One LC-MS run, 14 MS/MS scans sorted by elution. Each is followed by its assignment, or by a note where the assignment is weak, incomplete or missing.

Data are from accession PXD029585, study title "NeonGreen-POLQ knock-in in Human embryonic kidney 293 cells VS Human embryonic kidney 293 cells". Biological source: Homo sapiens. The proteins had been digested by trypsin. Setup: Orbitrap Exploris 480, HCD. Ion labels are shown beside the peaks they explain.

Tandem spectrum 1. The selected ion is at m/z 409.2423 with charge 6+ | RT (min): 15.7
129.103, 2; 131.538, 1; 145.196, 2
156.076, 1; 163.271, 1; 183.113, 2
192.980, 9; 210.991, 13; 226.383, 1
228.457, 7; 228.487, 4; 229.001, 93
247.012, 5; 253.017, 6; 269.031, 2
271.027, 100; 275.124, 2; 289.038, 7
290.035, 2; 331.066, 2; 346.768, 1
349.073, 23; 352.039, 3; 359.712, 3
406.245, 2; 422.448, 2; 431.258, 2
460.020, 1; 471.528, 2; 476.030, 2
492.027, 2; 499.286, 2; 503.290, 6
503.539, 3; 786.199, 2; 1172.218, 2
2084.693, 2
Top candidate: not identified

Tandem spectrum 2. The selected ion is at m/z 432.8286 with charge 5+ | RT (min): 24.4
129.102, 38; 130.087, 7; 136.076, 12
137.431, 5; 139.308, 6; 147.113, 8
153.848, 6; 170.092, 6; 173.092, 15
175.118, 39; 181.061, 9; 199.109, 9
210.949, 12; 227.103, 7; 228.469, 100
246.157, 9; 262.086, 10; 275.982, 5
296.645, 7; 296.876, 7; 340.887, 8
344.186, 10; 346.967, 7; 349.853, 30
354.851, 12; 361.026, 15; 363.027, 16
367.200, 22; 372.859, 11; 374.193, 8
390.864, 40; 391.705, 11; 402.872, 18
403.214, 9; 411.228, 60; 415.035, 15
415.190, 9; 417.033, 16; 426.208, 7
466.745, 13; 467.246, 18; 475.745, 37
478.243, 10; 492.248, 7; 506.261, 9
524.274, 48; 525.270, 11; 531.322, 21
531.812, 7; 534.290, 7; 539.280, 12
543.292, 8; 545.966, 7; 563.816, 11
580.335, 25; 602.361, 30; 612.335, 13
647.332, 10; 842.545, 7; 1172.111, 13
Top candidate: none found

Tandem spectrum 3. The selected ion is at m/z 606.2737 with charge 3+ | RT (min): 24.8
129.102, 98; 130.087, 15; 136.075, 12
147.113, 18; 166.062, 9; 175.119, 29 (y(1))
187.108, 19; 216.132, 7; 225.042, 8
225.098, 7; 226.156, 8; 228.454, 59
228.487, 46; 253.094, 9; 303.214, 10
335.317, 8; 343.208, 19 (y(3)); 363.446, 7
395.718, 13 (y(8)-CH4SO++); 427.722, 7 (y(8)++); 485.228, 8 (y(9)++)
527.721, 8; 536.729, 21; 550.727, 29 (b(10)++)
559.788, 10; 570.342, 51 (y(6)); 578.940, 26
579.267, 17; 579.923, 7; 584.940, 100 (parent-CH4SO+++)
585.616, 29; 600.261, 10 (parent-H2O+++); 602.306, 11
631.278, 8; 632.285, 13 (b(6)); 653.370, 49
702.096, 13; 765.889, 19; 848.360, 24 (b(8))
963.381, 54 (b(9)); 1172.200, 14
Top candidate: RGGTMETDDHM[Oxidation]GGIPAR
Estimated confidence: very likely
Backbone bonds with an ion: 7 of 16

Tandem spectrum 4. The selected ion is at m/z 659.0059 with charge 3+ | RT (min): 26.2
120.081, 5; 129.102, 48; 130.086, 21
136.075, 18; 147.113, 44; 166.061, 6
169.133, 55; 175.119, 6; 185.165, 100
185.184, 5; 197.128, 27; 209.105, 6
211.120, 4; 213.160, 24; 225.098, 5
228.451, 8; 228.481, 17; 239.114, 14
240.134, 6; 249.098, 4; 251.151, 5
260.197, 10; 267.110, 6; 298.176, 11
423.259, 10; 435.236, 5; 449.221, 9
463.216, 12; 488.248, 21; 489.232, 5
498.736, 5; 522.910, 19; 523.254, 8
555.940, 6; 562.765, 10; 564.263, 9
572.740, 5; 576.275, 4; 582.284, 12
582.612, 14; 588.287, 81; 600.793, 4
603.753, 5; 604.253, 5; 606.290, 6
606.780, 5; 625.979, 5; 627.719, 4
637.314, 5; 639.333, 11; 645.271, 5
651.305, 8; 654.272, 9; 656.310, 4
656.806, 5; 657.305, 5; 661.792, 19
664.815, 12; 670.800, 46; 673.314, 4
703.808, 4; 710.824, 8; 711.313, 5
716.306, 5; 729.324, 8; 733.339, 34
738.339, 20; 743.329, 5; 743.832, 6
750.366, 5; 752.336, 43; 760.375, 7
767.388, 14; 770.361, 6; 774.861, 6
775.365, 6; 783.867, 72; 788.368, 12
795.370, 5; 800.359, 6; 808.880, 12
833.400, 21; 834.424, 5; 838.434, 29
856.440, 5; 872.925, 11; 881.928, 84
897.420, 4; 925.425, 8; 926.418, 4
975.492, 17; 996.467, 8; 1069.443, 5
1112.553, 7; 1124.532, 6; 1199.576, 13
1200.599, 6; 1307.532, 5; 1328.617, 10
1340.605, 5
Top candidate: unidentified

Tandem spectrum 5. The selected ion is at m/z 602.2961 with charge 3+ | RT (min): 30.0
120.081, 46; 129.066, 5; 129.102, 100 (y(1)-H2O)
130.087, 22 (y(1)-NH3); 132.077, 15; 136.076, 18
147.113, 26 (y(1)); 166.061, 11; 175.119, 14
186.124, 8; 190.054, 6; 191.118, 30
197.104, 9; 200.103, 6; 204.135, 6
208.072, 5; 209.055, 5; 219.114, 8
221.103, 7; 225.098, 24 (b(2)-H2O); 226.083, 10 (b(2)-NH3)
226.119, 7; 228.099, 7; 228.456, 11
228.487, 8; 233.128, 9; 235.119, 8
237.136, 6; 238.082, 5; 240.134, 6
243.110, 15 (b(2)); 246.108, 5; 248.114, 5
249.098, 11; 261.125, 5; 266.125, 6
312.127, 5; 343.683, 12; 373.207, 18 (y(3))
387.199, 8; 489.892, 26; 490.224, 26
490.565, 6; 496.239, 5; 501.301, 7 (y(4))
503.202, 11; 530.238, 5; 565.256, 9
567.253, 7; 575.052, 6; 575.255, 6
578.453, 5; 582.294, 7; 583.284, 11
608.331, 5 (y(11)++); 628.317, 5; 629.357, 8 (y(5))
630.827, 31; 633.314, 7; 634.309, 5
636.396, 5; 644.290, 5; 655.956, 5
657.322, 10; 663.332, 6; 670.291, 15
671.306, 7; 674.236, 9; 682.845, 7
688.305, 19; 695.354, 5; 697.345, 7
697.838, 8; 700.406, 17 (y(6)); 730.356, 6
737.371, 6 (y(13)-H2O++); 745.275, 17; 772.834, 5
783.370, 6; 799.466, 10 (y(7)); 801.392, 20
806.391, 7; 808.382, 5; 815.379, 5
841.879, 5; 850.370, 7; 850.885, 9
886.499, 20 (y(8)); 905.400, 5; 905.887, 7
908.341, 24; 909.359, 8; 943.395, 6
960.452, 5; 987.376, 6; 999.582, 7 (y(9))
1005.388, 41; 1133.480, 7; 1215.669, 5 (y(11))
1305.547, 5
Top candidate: NQAEM[Oxidation]SELSVAQKPEK
Estimated confidence: near certain
Backbone bonds with an ion: 10 of 15

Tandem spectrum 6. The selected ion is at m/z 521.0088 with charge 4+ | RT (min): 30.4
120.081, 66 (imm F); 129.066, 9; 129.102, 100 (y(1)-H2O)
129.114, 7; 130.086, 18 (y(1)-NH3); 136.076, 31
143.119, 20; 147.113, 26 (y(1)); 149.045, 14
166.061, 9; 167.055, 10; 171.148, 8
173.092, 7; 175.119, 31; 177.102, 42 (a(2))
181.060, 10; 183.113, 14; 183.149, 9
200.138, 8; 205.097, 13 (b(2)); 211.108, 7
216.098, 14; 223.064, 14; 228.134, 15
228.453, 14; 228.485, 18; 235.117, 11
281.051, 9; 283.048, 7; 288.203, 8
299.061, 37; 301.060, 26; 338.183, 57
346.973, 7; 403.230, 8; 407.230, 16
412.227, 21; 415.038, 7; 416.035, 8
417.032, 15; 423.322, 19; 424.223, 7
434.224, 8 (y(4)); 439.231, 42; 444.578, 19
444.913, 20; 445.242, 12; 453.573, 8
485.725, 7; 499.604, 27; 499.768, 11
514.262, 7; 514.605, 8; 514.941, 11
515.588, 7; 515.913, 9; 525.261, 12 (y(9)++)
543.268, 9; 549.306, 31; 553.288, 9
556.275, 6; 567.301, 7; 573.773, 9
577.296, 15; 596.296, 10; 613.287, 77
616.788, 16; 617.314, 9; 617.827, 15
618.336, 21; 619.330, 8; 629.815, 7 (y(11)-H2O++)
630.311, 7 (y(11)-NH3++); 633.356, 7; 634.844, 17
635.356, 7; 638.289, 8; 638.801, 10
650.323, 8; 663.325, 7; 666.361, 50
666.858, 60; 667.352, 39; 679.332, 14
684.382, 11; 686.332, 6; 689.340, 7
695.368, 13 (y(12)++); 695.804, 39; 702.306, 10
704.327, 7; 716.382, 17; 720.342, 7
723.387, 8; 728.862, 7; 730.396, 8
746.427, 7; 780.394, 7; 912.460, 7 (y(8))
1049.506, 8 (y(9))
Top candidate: GFSQASNLQVHQNVHTGEK
Estimated confidence: very likely
Backbone bonds with an ion: 6 of 18

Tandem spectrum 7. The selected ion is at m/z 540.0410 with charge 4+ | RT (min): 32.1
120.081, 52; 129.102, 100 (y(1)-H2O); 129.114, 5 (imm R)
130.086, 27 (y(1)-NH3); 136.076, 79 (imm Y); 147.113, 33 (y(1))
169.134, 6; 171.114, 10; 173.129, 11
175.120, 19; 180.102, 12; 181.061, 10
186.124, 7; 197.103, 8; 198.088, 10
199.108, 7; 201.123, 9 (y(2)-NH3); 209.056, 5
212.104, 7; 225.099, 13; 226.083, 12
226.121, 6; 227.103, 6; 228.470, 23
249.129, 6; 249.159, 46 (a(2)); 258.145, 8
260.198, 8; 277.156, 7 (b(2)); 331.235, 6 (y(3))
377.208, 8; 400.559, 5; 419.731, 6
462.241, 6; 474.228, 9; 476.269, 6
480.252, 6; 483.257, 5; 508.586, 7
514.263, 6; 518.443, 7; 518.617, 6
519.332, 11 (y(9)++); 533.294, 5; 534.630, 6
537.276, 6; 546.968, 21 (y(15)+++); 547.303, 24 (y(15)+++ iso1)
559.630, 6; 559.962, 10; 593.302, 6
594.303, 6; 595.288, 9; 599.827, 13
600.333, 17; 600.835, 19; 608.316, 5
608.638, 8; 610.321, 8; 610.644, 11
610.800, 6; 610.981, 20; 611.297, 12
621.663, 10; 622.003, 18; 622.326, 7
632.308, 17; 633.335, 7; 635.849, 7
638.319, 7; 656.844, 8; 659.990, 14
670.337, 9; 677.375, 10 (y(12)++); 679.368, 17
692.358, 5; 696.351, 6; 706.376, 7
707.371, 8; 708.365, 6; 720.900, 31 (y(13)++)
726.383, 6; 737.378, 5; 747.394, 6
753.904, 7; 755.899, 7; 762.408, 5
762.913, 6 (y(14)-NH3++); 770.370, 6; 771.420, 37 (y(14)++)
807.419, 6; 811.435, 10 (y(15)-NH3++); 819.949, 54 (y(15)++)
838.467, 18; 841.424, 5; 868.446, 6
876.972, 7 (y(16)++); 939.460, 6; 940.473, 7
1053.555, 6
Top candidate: YIQNPTSNSDRPVTRPLAK
Estimated confidence: near certain
Backbone bonds with an ion: 9 of 18

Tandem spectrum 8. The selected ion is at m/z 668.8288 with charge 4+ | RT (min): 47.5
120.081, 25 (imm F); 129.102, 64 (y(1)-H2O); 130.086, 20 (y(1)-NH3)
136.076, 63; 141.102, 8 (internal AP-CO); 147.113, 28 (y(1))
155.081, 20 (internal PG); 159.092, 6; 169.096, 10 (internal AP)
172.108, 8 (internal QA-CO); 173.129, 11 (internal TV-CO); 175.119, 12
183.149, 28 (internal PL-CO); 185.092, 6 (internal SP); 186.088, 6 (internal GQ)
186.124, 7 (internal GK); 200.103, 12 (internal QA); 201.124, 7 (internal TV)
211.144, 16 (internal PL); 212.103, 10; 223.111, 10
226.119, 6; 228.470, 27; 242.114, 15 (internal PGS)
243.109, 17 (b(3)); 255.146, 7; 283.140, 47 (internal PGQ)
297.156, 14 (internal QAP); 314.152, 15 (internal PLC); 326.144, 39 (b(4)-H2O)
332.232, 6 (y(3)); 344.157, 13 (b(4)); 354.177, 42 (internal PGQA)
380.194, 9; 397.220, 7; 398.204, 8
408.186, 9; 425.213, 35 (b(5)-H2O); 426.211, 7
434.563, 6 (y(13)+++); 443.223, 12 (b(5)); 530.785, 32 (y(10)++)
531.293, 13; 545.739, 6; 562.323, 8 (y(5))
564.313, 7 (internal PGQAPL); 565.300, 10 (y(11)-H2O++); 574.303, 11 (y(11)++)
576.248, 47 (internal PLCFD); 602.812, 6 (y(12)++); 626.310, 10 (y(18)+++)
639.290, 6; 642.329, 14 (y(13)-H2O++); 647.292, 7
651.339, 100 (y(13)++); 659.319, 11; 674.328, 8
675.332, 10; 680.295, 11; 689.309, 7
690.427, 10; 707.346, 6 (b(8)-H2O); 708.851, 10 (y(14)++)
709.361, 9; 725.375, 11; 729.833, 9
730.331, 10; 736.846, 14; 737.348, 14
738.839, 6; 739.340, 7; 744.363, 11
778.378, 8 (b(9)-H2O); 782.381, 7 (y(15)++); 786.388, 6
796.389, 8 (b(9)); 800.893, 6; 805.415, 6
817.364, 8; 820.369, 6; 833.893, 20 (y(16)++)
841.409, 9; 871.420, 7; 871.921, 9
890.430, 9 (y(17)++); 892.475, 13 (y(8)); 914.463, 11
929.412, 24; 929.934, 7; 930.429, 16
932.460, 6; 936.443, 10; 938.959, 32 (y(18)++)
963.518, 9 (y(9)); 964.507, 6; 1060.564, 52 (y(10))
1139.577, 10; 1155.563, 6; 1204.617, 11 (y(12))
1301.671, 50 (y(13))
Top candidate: GGQTVPGQAPLCFDPGSPASDKTEGKK
Estimated confidence: near certain
Backbone bonds with an ion: 17 of 26

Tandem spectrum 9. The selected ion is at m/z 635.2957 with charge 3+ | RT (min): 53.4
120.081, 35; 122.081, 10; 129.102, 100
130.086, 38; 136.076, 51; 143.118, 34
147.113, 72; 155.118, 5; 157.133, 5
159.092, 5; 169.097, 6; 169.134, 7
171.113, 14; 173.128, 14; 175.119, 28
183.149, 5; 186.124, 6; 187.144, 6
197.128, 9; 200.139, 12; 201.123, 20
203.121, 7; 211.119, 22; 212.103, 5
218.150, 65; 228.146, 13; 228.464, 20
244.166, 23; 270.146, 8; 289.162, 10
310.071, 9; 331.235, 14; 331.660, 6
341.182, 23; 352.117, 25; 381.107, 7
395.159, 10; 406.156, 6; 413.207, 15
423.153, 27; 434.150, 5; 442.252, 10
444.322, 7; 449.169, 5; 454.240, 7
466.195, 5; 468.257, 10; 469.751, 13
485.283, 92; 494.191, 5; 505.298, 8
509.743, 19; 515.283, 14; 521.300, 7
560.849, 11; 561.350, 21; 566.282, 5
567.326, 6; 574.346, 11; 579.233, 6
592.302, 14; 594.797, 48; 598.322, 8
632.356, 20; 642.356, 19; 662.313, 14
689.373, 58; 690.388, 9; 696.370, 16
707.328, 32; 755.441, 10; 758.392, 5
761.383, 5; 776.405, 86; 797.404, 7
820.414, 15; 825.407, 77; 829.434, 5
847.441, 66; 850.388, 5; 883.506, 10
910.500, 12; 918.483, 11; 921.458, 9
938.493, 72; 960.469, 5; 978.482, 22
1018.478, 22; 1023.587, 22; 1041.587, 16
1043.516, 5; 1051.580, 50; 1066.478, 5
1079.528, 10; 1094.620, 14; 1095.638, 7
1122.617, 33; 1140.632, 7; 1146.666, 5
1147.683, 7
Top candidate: no confident match
Several fragments fit a peptide of similar m/z: ARPELEELLAK/2 at m/z 634.86, with 147.113 = y(1) | 218.150 = y(2) | 228.146 = b(2) | 331.235 = y(3) | 454.240 = b(4) | 567.326 = b(5) | 696.370 = b(6) | 825.407 = b(7) | 938.493 = b(8) | 1041.587 = y(9) | 1051.580 = b(9) | 1122.617 = b(10)

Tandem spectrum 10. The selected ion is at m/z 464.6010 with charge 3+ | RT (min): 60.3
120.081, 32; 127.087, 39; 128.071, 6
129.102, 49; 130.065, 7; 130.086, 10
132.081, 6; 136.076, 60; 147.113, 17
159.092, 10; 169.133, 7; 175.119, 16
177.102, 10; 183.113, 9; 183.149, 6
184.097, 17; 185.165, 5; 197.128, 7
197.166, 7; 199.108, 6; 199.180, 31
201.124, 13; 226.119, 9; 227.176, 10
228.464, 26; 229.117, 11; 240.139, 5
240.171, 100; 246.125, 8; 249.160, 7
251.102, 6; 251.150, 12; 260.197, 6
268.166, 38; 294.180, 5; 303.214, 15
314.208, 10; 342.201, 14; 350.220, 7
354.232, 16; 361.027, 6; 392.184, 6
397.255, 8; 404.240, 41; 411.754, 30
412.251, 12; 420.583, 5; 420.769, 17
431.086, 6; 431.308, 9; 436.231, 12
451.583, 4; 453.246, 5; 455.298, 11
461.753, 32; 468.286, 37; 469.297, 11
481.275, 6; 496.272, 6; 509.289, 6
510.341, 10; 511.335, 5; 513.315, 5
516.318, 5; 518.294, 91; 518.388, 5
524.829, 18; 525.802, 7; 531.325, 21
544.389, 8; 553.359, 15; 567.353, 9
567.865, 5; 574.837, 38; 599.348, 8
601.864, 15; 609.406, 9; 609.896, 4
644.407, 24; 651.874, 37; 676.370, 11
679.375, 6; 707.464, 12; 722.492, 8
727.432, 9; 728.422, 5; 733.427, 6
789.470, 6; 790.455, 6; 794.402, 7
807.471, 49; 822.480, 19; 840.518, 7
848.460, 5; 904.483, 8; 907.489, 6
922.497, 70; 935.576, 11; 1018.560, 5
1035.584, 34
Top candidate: none found

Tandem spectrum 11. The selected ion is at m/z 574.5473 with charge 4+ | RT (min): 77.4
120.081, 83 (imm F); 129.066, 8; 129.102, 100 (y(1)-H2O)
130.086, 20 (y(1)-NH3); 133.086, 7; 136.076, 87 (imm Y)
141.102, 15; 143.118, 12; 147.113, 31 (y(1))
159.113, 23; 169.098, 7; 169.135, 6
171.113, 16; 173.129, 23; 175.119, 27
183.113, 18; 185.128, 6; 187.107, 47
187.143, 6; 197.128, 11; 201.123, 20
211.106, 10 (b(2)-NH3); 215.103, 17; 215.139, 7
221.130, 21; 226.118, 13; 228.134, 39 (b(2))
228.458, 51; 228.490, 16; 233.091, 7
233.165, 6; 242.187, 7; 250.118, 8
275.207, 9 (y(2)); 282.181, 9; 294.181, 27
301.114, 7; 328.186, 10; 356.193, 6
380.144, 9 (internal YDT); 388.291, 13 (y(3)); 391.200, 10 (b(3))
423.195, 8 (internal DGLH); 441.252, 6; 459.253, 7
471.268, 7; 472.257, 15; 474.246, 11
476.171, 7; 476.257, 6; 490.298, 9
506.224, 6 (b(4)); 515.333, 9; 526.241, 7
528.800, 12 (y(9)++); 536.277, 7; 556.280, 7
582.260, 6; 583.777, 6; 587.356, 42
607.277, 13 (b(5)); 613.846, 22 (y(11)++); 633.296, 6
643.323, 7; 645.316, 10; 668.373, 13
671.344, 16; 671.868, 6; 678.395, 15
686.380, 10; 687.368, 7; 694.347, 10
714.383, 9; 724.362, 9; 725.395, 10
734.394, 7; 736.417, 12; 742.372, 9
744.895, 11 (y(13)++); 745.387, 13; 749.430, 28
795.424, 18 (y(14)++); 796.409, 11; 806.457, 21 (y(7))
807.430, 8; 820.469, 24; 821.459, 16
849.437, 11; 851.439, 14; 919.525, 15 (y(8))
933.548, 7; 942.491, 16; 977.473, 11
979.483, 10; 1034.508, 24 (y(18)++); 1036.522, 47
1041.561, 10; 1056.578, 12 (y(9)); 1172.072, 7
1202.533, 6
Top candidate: LNYDTVTFDGLHISLCDLKK
Estimated confidence: near certain
Backbone bonds with an ion: 13 of 19

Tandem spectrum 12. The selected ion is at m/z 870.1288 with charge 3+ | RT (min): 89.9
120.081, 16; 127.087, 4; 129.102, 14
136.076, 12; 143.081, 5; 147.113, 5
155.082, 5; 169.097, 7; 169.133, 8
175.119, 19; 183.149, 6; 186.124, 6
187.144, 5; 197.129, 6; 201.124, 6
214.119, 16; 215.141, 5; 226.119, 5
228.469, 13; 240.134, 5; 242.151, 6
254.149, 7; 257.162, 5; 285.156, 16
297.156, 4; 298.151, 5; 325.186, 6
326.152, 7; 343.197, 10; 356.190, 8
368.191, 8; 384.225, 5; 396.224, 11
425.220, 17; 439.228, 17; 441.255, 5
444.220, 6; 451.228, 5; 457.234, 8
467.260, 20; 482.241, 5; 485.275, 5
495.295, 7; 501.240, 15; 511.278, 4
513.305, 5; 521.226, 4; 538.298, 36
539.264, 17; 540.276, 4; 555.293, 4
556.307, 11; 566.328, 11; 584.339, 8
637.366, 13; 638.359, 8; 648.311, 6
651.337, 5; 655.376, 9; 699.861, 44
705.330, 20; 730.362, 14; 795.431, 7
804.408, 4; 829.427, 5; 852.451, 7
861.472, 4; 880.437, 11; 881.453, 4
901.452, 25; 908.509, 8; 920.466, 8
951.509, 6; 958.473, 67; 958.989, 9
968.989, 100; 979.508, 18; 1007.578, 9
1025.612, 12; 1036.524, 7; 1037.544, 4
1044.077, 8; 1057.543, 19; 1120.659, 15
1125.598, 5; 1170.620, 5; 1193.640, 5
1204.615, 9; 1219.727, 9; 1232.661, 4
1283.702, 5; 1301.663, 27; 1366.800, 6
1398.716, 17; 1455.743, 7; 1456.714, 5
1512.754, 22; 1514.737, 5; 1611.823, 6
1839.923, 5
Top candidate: unassigned

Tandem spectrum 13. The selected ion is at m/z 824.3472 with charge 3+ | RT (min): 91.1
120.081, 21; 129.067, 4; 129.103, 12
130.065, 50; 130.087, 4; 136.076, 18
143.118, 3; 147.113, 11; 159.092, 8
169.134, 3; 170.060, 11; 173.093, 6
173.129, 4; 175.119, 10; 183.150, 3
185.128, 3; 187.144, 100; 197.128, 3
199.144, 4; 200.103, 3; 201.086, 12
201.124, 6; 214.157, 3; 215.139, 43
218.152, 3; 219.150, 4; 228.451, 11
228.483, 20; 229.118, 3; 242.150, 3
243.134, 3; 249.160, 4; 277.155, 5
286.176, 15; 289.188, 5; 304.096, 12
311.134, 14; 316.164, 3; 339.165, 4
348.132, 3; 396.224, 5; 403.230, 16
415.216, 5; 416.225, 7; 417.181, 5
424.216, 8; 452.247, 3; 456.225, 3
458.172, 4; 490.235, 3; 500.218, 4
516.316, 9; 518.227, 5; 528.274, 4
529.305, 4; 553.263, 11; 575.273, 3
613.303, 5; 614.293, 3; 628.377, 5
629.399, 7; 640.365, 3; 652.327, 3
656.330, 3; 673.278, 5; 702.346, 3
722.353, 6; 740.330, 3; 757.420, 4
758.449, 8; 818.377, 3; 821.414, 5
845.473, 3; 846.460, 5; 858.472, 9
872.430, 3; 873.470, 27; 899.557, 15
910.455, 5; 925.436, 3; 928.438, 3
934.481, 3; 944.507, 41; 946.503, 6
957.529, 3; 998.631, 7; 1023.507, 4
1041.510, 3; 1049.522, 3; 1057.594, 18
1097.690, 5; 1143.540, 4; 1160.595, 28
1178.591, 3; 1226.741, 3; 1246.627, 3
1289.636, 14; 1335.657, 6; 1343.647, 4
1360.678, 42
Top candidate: unidentified
Several fragments fit a peptide of similar m/z: GGGTALAIVTSGELDSSVTEVLGSPR/3 at m/z 825.10, with 175.119 = y(1) | 416.225 = y(4) | 528.274 = b(7) | 628.377 = y(6) | 757.420 = y(7) | 858.472 = y(8) | 1246.627 = y(12)

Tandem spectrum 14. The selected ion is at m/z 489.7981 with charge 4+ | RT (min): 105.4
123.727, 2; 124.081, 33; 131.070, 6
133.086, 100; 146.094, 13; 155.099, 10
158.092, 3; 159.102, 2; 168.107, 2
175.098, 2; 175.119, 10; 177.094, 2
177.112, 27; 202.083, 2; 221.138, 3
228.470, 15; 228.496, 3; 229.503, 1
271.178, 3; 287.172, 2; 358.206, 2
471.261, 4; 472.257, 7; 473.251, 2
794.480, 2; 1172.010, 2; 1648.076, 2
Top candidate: no confident match